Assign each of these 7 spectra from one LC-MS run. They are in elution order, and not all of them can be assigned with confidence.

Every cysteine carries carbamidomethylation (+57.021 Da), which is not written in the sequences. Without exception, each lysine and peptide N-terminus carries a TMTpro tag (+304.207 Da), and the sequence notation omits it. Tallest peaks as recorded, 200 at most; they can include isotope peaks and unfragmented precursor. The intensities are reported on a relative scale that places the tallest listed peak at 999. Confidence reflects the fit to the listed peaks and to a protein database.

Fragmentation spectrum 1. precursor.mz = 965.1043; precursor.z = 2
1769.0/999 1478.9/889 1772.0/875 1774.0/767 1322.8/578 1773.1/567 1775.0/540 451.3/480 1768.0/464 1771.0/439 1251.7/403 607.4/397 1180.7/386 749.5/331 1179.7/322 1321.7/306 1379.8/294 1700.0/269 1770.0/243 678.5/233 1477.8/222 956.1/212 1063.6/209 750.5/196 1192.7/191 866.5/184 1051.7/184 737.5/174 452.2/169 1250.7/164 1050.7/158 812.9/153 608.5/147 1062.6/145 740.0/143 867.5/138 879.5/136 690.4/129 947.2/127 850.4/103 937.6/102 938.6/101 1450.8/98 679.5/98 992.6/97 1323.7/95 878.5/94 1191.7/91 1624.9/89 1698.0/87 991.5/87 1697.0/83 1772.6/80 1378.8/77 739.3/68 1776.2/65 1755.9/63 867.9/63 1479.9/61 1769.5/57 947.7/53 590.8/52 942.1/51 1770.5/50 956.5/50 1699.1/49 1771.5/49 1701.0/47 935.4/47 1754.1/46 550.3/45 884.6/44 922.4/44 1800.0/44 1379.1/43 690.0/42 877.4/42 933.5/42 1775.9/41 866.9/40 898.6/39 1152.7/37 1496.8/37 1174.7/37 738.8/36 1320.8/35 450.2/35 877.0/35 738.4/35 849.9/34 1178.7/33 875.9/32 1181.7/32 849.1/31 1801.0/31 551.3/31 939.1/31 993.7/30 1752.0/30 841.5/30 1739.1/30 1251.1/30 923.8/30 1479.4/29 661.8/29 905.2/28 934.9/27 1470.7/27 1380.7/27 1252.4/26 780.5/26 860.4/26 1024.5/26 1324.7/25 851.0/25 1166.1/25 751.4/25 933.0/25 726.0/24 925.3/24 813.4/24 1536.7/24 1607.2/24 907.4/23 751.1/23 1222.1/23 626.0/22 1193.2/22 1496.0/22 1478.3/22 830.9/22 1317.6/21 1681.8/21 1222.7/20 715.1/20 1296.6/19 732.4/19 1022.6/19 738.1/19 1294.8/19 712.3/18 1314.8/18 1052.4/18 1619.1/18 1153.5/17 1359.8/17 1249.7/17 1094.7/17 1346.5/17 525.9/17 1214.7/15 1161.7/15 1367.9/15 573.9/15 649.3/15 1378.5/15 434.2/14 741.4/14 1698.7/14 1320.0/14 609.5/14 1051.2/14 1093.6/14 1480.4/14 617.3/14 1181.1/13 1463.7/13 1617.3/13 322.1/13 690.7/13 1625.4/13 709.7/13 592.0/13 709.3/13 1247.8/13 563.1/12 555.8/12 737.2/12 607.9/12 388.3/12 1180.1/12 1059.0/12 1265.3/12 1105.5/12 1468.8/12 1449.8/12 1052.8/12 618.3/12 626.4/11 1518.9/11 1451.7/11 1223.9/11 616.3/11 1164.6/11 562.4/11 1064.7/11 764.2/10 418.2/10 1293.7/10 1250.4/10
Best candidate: KEALEAAGVK picked at isotope +1
How sure: 0.99
Explained intensity: 23%
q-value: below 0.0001
From protein: Succinate--CoA ligase [ADP-forming] subunit alpha (sucD, A0A291QEC2)
Measured neutral mass: 1928.194 Da (M+1 peak)
Residues the ladder does not order: none
Peak labels:
mz,ion
451.3,y1
452.2,y1+i
550.3,y2
607.4,y3
678.5,y4
679.5,y4+i
737.5,b1
749.5,y5
750.5,y5+i
866.5,b2
878.5,y6
937.6,b3
991.5,y7
1050.7,b4
1062.6,y8
1174.7,y9-NH3
1179.7,b5
1191.7,y9
1250.7,b6
1321.7,b7
1378.8,b8
1477.8,b9

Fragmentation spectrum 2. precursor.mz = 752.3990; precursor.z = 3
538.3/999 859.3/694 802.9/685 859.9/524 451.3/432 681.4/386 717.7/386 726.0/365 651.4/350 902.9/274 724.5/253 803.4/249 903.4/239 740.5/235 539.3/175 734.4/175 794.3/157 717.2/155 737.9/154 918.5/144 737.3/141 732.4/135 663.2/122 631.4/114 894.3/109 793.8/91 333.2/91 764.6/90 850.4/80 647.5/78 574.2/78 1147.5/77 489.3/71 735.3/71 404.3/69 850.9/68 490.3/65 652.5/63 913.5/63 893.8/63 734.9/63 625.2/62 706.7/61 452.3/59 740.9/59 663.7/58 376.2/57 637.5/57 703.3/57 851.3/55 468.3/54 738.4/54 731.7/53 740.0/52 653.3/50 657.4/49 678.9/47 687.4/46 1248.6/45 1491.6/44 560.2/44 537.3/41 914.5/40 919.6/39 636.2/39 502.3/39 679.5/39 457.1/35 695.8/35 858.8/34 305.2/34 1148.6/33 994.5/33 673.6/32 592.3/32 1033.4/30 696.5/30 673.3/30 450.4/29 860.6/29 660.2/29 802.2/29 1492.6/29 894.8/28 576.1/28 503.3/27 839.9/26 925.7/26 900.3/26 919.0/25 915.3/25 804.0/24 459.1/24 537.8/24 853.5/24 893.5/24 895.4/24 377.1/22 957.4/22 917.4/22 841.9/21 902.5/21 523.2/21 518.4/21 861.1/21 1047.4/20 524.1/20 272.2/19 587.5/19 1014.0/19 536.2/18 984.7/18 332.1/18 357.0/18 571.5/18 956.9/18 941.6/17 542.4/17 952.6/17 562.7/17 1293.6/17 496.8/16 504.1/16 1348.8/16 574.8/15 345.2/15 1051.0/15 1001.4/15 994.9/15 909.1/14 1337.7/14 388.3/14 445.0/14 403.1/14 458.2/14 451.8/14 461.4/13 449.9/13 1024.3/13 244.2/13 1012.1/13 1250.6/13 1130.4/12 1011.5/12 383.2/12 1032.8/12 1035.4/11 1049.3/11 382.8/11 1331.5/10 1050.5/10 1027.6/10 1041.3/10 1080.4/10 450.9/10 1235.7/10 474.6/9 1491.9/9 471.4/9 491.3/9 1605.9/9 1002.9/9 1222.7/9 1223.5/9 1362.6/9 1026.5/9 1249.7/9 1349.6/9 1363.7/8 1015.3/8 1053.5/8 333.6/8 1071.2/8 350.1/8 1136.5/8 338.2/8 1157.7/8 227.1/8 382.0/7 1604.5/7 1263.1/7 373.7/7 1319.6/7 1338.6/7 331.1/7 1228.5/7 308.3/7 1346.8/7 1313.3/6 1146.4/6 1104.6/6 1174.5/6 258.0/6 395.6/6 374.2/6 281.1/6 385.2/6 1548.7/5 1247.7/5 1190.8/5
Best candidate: YYTWN(deam)NTNELLSK
How sure: 0.75
Not ruled out: YYTWNN(deam)TNELLSK (prob. 0.25)
Positional isomers that this scan does not fully resolve.
From protein: D-alanyl-D-alanine carboxypeptidase (KY5_7512, A0A291QL29)
Measured neutral mass: 2254.175 Da
Peak labels (best match):
mz,ion
451.3,y1
468.3,b1
538.3,y2
539.3,y2+i
574.2,b6(2+)
631.4,b2
651.4,y3
652.5,y3+i
732.4,b3
737.3,b9-H2O(2+)
764.6,y4
793.8,b10-H2O(2+)
802.9,b10(2+)
850.4,b11-H2O(2+)
859.3,b11(2+)
893.5,y5
902.9,b12(2+)
918.5,b4
1033.4,b5
1147.5,b6
1148.6,b6+i
1248.6,b7
1249.7,b7+i
1491.6,b9

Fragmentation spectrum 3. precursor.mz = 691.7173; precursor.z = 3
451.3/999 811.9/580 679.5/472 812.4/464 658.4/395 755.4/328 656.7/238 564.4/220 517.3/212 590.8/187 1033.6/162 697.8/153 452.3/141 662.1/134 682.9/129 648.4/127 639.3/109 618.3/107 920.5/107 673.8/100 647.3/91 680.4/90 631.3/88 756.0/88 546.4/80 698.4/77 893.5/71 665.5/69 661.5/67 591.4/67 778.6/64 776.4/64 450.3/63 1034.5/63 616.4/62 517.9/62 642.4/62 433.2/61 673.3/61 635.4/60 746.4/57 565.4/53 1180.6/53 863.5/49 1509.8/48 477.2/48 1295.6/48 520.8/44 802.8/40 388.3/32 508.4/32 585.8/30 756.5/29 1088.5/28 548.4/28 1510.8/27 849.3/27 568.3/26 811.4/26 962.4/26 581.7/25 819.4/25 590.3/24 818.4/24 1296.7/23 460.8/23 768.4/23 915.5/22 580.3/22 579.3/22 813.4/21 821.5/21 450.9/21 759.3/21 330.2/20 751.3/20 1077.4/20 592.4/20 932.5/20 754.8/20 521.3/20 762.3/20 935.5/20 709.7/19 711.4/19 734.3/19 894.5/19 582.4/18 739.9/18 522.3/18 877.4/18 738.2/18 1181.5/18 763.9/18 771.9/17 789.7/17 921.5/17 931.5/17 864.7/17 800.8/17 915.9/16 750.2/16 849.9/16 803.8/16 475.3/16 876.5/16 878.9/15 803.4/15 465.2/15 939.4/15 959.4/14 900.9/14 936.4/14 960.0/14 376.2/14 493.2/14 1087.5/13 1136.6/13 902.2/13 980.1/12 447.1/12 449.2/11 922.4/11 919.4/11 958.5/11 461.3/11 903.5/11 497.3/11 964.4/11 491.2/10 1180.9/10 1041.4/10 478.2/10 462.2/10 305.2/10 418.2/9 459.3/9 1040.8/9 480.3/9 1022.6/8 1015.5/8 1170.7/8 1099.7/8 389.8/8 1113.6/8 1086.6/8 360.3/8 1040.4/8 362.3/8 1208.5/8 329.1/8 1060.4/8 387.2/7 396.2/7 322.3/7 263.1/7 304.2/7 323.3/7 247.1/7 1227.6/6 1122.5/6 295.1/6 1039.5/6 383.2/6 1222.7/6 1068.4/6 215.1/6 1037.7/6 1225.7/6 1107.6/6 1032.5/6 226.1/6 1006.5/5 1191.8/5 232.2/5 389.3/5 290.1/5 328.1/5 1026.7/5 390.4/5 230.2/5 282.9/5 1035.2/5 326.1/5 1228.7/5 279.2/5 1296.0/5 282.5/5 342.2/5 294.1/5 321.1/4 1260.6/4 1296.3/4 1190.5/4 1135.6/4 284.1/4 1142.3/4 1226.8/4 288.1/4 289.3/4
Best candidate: QLN(deam)DSGLFDVDIK
How sure: 0.95
Explained intensity: 50%
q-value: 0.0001
From protein: Putative lipoprotein oligopeptide binding protein (KY5_1458c, A0A291Q4Q0)
Measured neutral mass: 2072.130 Da
Residues the ladder does not order: L2-D4
Peak labels:
mz,ion
433.2,b1
451.3,y1
452.3,y1+i
460.8,b6(2+)
517.3,b7(2+)
520.8,y6(2+)
564.4,y2
565.4,y2+i
590.8,b8(2+)
639.3,b9-H2O(2+)
648.4,b9(2+)
679.5,y3
680.4,y3+i
697.8,b10(2+) or y10-H2O(2+)
746.4,b11-H2O(2+)
755.4,b11(2+)
776.4,b4
778.6,y4
811.9,b12(2+)
863.5,b5
893.5,y5
894.5,y5+i
920.5,b6
921.5,b6+i
1033.6,b7
1034.5,b7+i
1180.6,b8
1295.6,b9
1509.8,b11

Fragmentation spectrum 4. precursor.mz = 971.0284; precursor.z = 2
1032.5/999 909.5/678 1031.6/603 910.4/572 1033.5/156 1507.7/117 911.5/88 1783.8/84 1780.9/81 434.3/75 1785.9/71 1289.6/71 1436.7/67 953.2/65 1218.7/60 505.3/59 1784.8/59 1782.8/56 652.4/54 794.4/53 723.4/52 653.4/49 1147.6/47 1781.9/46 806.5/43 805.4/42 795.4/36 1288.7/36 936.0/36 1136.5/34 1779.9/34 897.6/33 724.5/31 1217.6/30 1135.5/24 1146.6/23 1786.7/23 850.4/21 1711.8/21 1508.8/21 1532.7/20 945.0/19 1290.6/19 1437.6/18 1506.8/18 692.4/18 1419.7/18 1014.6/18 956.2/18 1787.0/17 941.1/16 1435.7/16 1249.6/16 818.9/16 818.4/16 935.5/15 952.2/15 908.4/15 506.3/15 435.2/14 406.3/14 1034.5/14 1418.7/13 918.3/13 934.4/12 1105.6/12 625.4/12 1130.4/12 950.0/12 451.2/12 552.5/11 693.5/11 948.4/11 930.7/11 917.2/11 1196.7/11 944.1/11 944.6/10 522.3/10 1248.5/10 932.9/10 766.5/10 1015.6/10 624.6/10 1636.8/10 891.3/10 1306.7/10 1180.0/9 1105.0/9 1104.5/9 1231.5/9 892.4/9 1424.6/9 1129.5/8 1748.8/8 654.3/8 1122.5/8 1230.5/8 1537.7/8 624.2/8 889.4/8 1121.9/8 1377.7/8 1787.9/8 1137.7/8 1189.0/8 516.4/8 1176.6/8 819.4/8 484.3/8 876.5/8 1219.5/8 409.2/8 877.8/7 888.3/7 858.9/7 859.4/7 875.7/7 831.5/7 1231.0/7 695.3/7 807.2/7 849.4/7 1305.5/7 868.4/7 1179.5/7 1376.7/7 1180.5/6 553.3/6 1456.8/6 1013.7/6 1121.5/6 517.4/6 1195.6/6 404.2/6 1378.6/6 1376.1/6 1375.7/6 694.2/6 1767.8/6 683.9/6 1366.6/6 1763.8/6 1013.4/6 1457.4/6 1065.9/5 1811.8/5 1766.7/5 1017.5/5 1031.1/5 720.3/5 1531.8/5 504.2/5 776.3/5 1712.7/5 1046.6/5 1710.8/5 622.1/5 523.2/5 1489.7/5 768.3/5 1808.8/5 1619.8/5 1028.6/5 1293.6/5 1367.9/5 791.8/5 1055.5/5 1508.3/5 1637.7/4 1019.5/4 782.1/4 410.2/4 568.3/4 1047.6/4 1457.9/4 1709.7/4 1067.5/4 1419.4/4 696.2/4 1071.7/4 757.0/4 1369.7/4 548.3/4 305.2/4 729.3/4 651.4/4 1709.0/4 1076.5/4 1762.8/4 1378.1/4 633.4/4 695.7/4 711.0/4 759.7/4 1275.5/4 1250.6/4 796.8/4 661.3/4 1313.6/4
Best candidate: EAFAADPELGIISFR picked at isotope +1
How sure: 0.99
Explained intensity: 28%
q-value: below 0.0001
From protein: Putative glycosyltransferase (KY5_7130, A0A291QKQ2)
Measured neutral mass: 1940.042 Da (M+1 peak)
Residues the ladder does not order: A2-F3, P7-E8, L9-R15
Peak labels:
mz,ion
434.3,b1
435.2,b1+i
652.4,b3
723.4,b4
724.5,b4+i
794.4,b5
805.4,y7
909.5,b6
1031.6,y9
1135.5,b8
1146.6,y10
1217.6,y11
1288.7,y12

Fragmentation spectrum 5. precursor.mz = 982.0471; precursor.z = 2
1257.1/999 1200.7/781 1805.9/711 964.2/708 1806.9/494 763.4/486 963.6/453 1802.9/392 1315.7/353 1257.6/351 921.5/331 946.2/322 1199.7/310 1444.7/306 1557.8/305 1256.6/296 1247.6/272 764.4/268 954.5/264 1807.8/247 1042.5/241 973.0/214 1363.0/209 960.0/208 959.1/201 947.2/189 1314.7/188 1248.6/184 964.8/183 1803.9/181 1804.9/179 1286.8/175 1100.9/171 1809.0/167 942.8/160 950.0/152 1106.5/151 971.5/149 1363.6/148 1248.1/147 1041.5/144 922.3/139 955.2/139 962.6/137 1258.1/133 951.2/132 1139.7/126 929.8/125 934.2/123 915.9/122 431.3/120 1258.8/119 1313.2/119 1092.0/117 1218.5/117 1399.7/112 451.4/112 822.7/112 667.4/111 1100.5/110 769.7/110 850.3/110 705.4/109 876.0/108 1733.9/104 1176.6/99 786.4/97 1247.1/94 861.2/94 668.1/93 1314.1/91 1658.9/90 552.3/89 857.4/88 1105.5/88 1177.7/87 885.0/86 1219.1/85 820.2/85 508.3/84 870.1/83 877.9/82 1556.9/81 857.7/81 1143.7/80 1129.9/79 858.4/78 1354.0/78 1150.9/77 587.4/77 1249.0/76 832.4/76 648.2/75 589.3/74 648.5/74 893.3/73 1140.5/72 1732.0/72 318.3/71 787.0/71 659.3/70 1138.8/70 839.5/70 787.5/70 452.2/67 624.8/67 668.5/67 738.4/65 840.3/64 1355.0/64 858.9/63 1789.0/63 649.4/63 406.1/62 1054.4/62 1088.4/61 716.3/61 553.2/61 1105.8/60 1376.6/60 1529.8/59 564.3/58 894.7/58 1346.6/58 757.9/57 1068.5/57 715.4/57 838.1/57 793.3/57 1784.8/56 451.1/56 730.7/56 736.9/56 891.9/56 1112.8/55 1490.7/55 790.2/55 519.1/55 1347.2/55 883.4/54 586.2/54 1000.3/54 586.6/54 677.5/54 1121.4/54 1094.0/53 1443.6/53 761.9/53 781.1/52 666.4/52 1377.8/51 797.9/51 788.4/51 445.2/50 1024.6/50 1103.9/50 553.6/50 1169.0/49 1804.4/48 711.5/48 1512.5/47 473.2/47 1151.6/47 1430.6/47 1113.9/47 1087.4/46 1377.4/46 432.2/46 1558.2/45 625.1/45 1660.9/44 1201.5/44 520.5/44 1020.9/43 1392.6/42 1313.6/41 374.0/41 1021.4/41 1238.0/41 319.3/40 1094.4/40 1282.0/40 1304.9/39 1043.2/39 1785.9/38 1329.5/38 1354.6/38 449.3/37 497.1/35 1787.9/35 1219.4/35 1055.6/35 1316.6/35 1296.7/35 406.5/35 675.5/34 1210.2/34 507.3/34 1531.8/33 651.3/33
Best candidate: TLEDSAALAAELVAGAR picked at isotope +1
How sure: 0.75
Measured neutral mass: 1962.080 Da (M+1 peak)
Peak labels:
mz,ion
406.1,b1
473.2,y5
648.5,b3
715.4,y7
763.4,b4
764.4,b4+i
786.4,y8
832.4,b5-H2O
839.5,y9-H2O
850.3,b5
857.4,y9
921.5,b6
1041.5,y11
1105.5,b8
1176.6,b9
1177.7,b9+i
1199.7,y13
1247.6,b10
1296.7,y14-H2O
1314.7,y14
1376.6,b11
1377.4,b11+i
1556.9,y16
1787.9,b16

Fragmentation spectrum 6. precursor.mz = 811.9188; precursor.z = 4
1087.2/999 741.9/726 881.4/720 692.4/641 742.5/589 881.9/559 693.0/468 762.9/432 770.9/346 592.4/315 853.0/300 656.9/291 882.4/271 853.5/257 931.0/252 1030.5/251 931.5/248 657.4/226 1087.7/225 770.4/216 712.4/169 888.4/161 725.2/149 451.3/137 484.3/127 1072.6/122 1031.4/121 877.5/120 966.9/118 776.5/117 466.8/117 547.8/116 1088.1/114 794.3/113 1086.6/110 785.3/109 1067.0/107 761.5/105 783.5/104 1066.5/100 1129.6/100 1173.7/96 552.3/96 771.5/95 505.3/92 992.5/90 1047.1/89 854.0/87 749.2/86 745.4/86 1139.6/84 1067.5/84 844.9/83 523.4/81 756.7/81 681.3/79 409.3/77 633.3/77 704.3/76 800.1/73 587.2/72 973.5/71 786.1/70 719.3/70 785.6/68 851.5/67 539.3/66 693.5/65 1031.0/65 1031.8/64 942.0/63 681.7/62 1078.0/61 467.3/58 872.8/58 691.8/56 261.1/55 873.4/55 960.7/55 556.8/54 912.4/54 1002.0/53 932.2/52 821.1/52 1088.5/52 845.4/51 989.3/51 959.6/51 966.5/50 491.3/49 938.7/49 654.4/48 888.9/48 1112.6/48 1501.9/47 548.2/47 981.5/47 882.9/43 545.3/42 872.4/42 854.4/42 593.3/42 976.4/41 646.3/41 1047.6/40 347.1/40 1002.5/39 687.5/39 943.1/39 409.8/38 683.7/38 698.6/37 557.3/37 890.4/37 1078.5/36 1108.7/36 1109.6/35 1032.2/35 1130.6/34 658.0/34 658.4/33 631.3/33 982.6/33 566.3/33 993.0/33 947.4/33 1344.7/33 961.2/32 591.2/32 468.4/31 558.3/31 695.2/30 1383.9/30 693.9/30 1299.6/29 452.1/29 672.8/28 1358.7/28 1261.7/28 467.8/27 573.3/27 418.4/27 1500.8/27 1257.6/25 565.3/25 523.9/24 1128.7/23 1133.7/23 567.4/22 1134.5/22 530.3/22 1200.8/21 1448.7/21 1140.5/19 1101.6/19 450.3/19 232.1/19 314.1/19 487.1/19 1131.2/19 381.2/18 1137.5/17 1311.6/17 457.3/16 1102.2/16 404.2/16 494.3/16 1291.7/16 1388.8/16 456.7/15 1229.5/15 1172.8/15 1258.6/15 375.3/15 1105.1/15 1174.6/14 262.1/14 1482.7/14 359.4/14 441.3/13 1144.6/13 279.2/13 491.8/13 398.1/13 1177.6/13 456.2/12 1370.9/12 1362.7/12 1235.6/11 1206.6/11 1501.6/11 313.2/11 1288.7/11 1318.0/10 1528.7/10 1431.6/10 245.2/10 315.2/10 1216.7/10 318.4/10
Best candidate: YAPFESLAEAVGPDTALVAFSAVQSADGR picked at isotope +1
How sure: 0.90
Explained intensity: 22%
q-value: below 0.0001
From protein: Cysteine desulfurase (KY5_1785c, A0A291Q5P6)
Measured neutral mass: 3243.646 Da (M+1 peak)
Residues the ladder does not order: Y1-A2, P3-F4, S6-L7, P13-V18, A19-F20, S21-V23, S25-A26, D27-R29
Peak labels:
mz,ion
347.1,y3
505.3,y5
539.3,b2
592.4,b8(2+)
633.3,y6
692.4,b10(2+)
741.9,b11(2+)
783.5,b4
853.0,y17(2+)
881.4,y18(2+)
890.4,y9
912.4,b5
931.0,y19(2+)
966.9,y20(2+)
1067.0,y22(2+)
1108.7,y11
1112.6,b7

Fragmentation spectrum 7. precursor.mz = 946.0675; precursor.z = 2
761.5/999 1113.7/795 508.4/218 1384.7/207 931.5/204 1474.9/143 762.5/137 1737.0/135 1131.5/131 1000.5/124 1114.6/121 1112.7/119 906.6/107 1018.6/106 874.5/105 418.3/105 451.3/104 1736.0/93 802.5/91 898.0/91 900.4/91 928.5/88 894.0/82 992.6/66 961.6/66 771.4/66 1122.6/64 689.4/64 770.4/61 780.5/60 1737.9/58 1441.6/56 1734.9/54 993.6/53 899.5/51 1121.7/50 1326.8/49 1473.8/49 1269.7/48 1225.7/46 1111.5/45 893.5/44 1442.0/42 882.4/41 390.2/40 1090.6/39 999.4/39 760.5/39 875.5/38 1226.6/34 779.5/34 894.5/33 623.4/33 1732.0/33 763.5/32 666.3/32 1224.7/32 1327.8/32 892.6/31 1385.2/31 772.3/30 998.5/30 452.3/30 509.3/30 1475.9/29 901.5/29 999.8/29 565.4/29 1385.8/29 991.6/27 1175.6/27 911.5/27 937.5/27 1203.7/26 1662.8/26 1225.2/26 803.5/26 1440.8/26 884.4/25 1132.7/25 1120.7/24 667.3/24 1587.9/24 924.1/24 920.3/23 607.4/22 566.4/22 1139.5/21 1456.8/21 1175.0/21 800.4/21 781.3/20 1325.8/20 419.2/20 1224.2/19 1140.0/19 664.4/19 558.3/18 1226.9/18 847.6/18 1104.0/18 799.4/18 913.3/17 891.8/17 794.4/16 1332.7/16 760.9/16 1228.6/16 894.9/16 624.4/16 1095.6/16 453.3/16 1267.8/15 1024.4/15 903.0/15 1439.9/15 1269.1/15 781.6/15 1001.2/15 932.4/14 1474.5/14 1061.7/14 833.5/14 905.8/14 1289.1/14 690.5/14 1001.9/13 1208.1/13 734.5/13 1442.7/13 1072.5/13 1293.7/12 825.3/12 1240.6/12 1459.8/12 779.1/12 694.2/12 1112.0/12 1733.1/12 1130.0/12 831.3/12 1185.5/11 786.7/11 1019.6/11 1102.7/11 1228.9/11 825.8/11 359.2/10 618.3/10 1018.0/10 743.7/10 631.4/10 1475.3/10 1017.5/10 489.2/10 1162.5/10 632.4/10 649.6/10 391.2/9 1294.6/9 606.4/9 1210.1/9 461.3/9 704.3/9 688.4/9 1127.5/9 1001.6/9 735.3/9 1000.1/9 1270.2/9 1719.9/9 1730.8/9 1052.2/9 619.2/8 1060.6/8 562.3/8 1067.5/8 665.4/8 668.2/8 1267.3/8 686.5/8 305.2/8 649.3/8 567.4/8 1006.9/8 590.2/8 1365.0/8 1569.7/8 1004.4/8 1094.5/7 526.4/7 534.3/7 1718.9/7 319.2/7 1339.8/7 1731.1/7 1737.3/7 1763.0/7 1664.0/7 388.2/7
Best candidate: IFTILVEFGDK picked at isotope +1
How sure: 0.99
Explained intensity: 25%
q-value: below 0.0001
Measured neutral mass: 1890.120 Da (M+1 peak)
Residues the ladder does not order: G9-D10
Peak labels:
mz,ion
390.2,a1
418.3,b1
419.2,b1+i
451.3,y1
452.3,y1+i
565.4,b2
623.4,y3
624.4,y3+i
666.3,b3
761.5,b4-H2O
762.5,b4-H2O+i
770.4,y4
779.5,b4
874.5,b5-H2O
875.5,b5-H2O+i
882.4,y5-NH3
892.6,b5
899.5,y5
991.6,b6
998.5,y6
1111.5,y7
1120.7,b7
1224.7,y8

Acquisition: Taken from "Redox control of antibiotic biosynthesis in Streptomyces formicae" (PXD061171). Sample from Streptomyces formicae. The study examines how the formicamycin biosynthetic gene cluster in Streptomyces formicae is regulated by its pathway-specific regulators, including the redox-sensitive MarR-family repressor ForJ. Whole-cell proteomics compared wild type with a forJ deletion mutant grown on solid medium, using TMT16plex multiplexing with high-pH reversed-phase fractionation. The enzyme used for digestion was trypsin. The mass spectrometer used was Orbitrap Eclipse, with CID as the fragmentation method. Fragment tolerance: 0.5 m/z.